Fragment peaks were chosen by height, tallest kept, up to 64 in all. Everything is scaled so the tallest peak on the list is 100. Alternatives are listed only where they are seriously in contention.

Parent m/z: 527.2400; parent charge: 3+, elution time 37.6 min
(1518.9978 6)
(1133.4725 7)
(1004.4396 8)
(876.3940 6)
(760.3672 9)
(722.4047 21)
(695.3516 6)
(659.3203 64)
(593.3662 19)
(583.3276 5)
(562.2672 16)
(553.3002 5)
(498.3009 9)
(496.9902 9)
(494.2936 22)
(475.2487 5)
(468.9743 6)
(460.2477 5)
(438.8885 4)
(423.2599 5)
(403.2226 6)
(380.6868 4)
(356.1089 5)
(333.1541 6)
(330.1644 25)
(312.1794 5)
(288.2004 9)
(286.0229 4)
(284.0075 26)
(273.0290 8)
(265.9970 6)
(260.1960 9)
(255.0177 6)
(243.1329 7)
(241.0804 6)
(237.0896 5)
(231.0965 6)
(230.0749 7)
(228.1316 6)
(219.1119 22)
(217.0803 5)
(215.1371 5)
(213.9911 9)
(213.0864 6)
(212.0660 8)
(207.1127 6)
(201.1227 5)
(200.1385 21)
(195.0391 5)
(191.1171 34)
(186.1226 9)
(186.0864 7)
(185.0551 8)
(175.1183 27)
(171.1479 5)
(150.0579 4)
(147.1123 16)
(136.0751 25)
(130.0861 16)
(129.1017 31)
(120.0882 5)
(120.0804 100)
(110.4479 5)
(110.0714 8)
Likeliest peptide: FANIEEDTPSYHR via the M+1 peak
Probability correct: 0.90
Mods: none
Share of listed intensity explained: 52%
Bonds covered: 9 of 12
Residues whose order the peaks leave open: F1-A2, E6-D7, S10-Y11
Fragment matches: H immonium 110.0714, F immonium 120.0804, Y immonium 136.0751, y1 175.1183, internal AN 186.0864, a2 191.1171, internal NI-CO 200.1385, internal IE-CO 215.1371, internal DT 217.0803, b2 219.1119, internal NI 228.1316, internal IE 243.1329, y2 312.1794, y5^2 330.1644, b3 333.1541, y6^2 380.6868, y4 562.2672, y5 659.3203, y6 760.3672, y8 1004.4396, y9 1133.4725

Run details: Source organism: Homo sapiens. Proteolysis was carried out with trypsin. Tandem mass spectra were obtained by HCD.